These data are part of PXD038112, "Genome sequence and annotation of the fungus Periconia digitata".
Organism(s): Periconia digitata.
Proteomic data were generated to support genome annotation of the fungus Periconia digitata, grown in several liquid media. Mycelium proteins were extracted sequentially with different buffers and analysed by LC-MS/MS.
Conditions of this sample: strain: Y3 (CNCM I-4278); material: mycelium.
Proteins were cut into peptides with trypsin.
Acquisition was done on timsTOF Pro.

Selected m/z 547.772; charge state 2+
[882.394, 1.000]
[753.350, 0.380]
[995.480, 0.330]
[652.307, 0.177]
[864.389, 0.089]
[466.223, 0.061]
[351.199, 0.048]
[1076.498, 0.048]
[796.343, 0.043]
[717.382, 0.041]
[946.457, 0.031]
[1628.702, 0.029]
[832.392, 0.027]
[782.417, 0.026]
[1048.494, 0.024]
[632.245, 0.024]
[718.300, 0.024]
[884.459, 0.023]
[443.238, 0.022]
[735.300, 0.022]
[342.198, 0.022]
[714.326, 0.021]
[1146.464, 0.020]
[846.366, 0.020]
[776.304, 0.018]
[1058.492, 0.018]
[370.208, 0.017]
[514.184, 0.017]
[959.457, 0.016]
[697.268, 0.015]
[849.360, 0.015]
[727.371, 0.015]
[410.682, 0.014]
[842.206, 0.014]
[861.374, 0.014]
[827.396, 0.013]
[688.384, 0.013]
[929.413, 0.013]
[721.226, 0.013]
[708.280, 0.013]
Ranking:
- VLETWDGFK [almost certain, 99%]
Modifications: none; Molecular formula: C52H75N11O15; Theoretical neutral mass: 1093.5444 Da; Bonds covered: 6 of 8; Protein: Methyltransferase type 11 domain-containing protein (PDIGIT_LOCUS7347, A0A9W4UE76); Residues: 248-256; Neutral mass: 1093.529 Da
Peak annotations: y7 at 882.394, y6 at 753.350, y8 at 995.480, y5 at 652.307, y7-18 at 864.389, y4 at 466.223, y3 at 351.199, b4 at 443.238, b3 at 342.198